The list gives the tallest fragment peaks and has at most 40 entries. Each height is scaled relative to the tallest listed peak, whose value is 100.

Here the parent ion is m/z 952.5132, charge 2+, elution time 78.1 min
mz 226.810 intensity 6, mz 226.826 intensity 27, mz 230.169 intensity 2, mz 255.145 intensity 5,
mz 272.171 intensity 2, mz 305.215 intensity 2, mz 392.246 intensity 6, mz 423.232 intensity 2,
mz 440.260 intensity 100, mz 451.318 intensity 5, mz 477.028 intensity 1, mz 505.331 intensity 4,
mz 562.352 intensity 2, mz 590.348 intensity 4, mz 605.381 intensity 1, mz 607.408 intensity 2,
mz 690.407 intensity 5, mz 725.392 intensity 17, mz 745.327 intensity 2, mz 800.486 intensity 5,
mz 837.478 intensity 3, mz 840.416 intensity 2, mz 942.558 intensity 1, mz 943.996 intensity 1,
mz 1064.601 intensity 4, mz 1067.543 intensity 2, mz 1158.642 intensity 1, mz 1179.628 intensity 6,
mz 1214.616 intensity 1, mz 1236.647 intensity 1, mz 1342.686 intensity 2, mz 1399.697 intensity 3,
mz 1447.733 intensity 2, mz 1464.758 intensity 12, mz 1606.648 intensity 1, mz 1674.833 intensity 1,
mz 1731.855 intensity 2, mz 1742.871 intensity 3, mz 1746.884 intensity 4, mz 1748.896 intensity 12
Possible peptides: {"[TMTpro]-SLGQFNLDGIN[Deamidated]PAPR": "99%"}
Elemental formula: C78[13C]7H135N21[15N]2O26
Calculated mass: 1903.0124 Da
Intensity explained: 70%
Bond coverage: 10 of 14
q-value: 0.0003
Neutral mass: 1903.012 Da
Order taken from the database: N6-L7, I10-N11, P12-A13, P14-R15
Marked peaks:
440.260: y4
725.392: y7
1464.758: b11
1179.628: b8
392.246: b1
690.407: b4
255.145: y2-17
1064.601: b7
505.331: b2
837.478: b5
1399.697: y13
423.232: y4-17
562.352: b3
305.215: cleaved tag
1447.733: b11-17
272.171: y2
1067.543: y10
840.416: y8
1342.686: y12
1214.616: y11
943.996: parent-17^2
1236.647: b9

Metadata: The proteins underwent trypsin digestion. Mass spectrometer used: Orbitrap Fusion Lumos.